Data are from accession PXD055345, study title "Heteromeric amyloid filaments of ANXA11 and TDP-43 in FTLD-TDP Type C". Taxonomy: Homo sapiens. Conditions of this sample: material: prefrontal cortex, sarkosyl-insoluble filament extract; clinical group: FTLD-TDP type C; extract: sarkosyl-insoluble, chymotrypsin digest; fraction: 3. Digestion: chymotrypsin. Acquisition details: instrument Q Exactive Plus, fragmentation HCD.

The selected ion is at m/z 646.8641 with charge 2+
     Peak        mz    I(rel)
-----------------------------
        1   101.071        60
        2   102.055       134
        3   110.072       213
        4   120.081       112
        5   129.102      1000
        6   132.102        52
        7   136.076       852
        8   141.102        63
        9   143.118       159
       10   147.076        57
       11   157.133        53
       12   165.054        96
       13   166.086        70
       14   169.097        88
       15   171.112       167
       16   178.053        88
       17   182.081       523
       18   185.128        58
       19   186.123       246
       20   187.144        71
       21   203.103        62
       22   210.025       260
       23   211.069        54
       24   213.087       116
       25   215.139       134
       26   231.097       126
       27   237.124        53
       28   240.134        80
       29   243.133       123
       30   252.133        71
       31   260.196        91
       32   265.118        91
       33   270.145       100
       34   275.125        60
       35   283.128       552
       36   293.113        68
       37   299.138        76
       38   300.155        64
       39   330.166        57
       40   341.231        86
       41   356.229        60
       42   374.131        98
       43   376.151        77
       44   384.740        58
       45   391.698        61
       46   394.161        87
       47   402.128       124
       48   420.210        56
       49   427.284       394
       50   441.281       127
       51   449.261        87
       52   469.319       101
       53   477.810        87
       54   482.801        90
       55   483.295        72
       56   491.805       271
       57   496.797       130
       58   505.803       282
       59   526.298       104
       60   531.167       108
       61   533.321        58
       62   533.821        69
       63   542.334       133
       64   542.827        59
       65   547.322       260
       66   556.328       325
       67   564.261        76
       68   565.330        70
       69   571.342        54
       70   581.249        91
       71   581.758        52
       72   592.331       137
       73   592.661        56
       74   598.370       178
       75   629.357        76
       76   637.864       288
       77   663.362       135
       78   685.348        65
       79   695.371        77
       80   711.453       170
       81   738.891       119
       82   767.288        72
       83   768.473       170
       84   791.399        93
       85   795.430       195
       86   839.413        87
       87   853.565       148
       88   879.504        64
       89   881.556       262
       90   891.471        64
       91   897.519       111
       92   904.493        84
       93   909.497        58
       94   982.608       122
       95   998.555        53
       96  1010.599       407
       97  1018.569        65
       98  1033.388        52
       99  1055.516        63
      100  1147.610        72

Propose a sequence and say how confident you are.
RLAKELGLETY
Assignment confidence: secure

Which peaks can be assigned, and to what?
E immonium at 102.055, Y immonium at 136.076, y1 at 182.081, y2-H2O at 265.118, y2 at 283.128, internal ELG at 300.155, b3 at 341.231, b6++ at 356.229, b7++ at 384.740, y3-H2O at 394.161, b8++ at 441.281, b4 at 469.319, b9-H2O++ at 496.797, b9++ at 505.803, b10-H2O++ at 547.322, b10++ at 556.328, y5-H2O at 564.261, b5 at 598.370, prec-H2O++ at 637.864, b6 at 711.453, b7 at 768.473, a8 at 853.565, b8 at 881.556, a9 at 982.608, b9 at 1010.599

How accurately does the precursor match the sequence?
The calculated m/z comes out at 646.8641, for an error of 0.0 ppm.